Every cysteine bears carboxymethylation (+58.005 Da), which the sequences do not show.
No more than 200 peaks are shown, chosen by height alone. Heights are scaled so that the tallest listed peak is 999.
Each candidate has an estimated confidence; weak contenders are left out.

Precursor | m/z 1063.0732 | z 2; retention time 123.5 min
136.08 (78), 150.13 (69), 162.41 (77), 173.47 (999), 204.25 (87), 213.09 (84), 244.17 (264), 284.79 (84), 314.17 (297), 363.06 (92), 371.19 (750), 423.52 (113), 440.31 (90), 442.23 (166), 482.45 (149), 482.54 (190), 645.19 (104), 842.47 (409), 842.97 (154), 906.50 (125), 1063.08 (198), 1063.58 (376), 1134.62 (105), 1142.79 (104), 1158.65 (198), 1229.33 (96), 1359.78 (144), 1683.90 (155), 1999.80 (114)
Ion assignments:
| m/z | ion |
|---|---|
| 244.17 | y2 +PK |
| 1158.65 | y11 |
| 1683.90 | y16 |
| 842.47 | y16 2+ |
| 906.50 | y18 2+ +GA |
| 314.17 | b3 +(fo)-VSV |
| 371.19 | b4 +G |
| 442.23 | b5 +A |
| 1063.08 | precursor 2+ |
| 213.09 | int(PD) |
| 842.97 | y16 2+ 13C |
| 1063.58 | precursor 2+ 13C |
Assignment: (fo)-VSVGAPDLSLEASEGSIKLPK (toss-up)

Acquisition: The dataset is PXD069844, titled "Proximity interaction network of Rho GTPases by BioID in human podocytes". Organism(s): Homo sapiens. The sample: material: immortalized podocytes, streptavidin pulldown; treatment: BioID bait Cdc42; genotype: wild type. Protein digestion was performed with trypsin. Instrument: Orbitrap Fusion.